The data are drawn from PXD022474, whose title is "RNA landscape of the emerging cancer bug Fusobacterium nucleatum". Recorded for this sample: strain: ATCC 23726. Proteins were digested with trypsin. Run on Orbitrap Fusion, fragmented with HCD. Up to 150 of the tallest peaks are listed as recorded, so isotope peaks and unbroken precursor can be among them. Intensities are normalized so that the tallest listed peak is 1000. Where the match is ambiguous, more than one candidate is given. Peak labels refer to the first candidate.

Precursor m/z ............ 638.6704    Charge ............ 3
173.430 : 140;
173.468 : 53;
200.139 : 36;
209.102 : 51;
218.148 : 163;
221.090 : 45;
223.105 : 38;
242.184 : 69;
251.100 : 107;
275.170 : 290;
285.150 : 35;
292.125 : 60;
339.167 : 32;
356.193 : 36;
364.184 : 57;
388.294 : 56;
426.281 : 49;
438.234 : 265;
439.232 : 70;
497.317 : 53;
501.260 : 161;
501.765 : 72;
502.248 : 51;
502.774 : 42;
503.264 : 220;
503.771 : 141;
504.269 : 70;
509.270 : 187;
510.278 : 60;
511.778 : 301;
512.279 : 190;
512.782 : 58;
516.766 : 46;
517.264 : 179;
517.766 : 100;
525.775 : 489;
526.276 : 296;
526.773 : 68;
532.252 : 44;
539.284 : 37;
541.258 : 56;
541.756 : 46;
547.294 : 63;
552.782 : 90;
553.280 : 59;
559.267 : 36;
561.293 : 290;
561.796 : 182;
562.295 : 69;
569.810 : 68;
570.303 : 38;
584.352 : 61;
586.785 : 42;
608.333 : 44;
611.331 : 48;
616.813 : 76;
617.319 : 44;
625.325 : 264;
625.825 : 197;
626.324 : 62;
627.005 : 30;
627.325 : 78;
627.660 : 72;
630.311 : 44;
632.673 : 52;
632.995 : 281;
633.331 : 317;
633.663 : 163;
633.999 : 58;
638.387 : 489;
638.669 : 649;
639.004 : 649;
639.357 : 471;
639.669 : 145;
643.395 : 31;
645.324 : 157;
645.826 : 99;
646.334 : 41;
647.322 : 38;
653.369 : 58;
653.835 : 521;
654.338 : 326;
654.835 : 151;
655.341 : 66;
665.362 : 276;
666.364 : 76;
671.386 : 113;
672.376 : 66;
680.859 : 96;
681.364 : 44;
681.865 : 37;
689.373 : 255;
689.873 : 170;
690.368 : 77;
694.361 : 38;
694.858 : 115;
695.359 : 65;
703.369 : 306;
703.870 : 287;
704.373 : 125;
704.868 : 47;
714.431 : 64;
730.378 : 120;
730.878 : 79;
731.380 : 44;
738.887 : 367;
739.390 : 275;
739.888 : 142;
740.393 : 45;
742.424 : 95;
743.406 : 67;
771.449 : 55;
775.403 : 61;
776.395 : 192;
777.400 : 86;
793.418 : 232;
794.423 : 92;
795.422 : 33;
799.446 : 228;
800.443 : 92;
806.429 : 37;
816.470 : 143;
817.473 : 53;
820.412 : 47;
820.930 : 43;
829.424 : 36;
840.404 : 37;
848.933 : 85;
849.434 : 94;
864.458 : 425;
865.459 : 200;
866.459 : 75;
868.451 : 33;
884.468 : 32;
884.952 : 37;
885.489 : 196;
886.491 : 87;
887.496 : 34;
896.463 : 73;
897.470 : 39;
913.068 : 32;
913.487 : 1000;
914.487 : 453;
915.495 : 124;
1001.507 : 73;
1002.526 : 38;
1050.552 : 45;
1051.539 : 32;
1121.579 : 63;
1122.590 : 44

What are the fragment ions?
{"218.148": "y2", "275.170": "y3", "438.234": "y4", "509.270": "y5", "608.333": "y6", "665.362": "y7", "793.418": "y8", "864.458": "y9", "1001.507": "y10", "501.260": "y10 2+", "586.785": "y12 2+", "426.281": "b4", "497.317": "b5", "584.352": "b6", "671.386": "b7", "742.424": "b8", "799.446": "b9", "913.487": "b10", "1050.552": "b11", "525.775": "b11 2+", "1121.579": "b12", "561.293": "b12 2+", "625.325": "b13 2+", "653.835": "b14 2+", "703.369": "b15 2+", "738.887": "b16 2+", "820.412": "b17 2+", "848.933": "b18 2+", "200.139": "y2-H2O", "776.395": "y8-NH3", "653.369": "b7-H2O", "896.463": "b10-NH3", "516.766": "b11-H2O 2+", "517.264": "b11-NH3 2+", "552.782": "b12-NH3 2+", "616.813": "b13-NH3 2+", "645.324": "b14-NH3 2+", "694.361": "b15-H2O 2+", "694.858": "b15-NH3 2+", "730.378": "b16-NH3 2+", "840.404": "b18-NH3 2+", "771.449": "a9", "885.489": "a10", "632.673": "prec-H2O 3+", "632.995": "prec-NH3 3+", "638.669": "prec 3+", "209.102": "int(HA)", "221.090": "int(YG)", "356.193": "int(AQGV)", "501.765": "y10 2+ isotope", "510.278": "y5 isotope", "517.766": "b11-NH3 2+ isotope", "526.276": "b11 2+ isotope", "526.773": "b11 2+ 2nd isotope", "553.280": "b12-NH3 2+ isotope", "561.796": "b12 2+ isotope", "562.295": "b12 2+ 2nd isotope", "617.319": "b13-NH3 2+ isotope", "625.825": "b13 2+ isotope", "626.324": "b13 2+ 2nd isotope", "633.331": "prec-NH3 3+ isotope", "633.663": "prec-NH3 3+ 2nd isotope", "633.999": "prec-NH3 3+ 3rd isotope", "639.004": "prec 3+ isotope", "645.826": "b14-NH3 2+ isotope", "646.334": "b14-NH3 2+ 2nd isotope", "654.338": "b14 2+ isotope", "654.835": "b14 2+ 2nd isotope", "655.341": "b14 2+ 3rd isotope", "666.364": "y7 isotope", "695.359": "b15-NH3 2+ isotope", "703.870": "b15 2+ isotope", "704.373": "b15 2+ 2nd isotope", "730.878": "b16-NH3 2+ isotope", "731.380": "b16-NH3 2+ 2nd isotope", "739.390": "b16 2+ isotope", "739.888": "b16 2+ 2nd isotope", "740.393": "b16 2+ 3rd isotope", "777.400": "y8-NH3 isotope", "794.423": "y8 isotope", "795.422": "y8 2nd isotope", "800.443": "b9 isotope", "849.434": "b18 2+ isotope", "865.459": "y9 isotope", "866.459": "y9 2nd isotope", "886.491": "a10 isotope", "887.496": "a10 2nd isotope", "897.470": "b10-NH3 isotope", "914.487": "b10 isotope", "915.495": "b10 2nd isotope", "1122.590": "b12 isotope"}

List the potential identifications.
{"RGVIASSAGNHAQGVAYGAK": "very strong, 99%"}

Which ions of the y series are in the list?
y2, y3, y4, y5, y6, y7, y8, y9, y10 and y12.